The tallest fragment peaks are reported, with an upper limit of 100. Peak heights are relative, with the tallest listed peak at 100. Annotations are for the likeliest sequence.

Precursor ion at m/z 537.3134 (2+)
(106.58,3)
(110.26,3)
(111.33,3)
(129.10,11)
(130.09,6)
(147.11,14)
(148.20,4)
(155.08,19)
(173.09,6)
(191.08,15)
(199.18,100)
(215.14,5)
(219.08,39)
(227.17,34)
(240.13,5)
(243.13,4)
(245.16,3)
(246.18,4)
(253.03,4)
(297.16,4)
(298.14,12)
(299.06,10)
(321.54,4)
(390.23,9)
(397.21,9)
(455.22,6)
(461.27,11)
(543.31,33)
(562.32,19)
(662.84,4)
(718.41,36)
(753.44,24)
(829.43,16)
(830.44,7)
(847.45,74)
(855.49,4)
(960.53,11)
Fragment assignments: [(147.11, "y1"), (246.18, "y2"), (390.23, "y4"), (461.27, "y5"), (562.32, "y6"), (718.41, "y8"), (847.45, "y9"), (960.53, "y10"), (227.17, "b2"), (129.10, "y1-H2O"), (130.09, "y1-NH3"), (829.43, "y9-H2O"), (199.18, "a2"), (155.08, "int(TA-H2O)"), (173.09, "int(TA)"), (215.14, "int(IE-CO)"), (243.13, "int(IE)")]
Best candidate: IIEGVTAGSVK
P(correct): 99%
Molecular formula: C47H84N12O16; Monoisotopic mass: 1072.6128 Da; Residues the ladder does not order: G4-V5, G8-S9

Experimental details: Digested with trypsin. The experiment used Q Exactive as its mass spectrometer. Charge deconvolution was applied to those fragments whose charge was readable.